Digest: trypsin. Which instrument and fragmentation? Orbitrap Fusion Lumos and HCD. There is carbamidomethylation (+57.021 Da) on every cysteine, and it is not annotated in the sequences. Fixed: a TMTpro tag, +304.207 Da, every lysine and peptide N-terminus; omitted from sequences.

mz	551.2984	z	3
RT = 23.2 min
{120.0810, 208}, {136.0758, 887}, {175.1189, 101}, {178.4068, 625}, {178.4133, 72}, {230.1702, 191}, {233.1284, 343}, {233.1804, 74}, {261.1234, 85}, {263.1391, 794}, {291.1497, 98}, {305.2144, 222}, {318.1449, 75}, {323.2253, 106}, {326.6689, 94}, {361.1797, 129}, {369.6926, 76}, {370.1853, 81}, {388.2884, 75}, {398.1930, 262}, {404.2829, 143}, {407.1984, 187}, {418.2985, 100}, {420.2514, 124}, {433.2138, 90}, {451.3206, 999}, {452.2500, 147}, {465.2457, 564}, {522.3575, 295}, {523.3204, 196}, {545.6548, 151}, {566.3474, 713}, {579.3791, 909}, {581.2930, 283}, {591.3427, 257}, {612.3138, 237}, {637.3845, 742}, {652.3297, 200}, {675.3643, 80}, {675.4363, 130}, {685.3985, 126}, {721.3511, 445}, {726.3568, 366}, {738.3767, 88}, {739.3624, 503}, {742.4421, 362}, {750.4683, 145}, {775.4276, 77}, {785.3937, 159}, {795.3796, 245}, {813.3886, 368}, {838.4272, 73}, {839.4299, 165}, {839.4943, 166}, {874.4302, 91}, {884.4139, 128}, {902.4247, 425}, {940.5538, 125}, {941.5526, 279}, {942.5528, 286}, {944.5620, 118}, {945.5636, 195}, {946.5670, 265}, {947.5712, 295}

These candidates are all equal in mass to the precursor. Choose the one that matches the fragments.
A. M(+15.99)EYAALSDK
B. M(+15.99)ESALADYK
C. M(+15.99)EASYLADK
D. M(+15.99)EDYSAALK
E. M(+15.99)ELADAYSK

C fits best. b and y ions matched: 4 for A, 4 for B, 9 for C, 3 for D and 3 for E.

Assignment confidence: confident
Fragment ions:
| m/z | ion |
|---|---|
| 136.0758 | Y immonium |
| 305.2144 | tag ion |
| 451.3206 | y(1) |
| 452.2500 | b(1) |
| 566.3474 | y(2) |
| 581.2930 | b(2) |
| 637.3845 | y(3) |
| 652.3297 | b(3) |
| 675.3643 | b(4)-CH4SO |
| 721.3511 | b(4)-H2O |
| 739.3624 | b(4) |
| 750.4683 | y(4) |
| 838.4272 | b(5)-CH4SO |
| 874.4302 | a(5) |
| 884.4139 | b(5)-H2O |
| 902.4247 | b(5) |